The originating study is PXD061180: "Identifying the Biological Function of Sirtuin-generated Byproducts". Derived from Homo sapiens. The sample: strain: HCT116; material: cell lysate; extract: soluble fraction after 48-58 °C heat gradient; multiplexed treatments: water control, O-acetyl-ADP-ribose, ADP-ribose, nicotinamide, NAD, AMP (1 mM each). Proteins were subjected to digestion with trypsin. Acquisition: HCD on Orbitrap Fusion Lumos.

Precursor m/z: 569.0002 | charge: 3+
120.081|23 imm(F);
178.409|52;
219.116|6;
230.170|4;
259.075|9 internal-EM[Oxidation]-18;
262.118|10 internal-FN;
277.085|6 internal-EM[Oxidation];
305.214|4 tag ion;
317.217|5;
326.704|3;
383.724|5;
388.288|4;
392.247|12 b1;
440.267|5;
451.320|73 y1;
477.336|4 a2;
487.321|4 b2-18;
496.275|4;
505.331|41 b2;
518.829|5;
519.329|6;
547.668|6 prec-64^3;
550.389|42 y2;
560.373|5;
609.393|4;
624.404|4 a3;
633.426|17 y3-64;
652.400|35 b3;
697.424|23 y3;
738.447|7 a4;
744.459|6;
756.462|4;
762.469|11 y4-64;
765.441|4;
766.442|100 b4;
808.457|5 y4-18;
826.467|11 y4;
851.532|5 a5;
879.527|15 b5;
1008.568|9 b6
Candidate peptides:
1. [TMTpro]-SIFNIEM[Oxidation]VK[TMTpro] 0.99
Modifications: a TMTpro tag on the N-terminus, oxidation on M7 and a TMTpro tag on K9
Chemical formula: C65[13C]14H131N13[15N]4O21S
Theoretical neutral mass: 1703.9777 Da
Bonds covered: 8 of 8
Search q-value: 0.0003
Source protein: ATP synthase mitochondrial F1 complex assembly factor 1 (ATPAF1, Q5TC12)
Location: 146-154
Taxon: Homo sapiens
Measured neutral mass: 1703.979 Da
Residues whose order the peaks leave open: none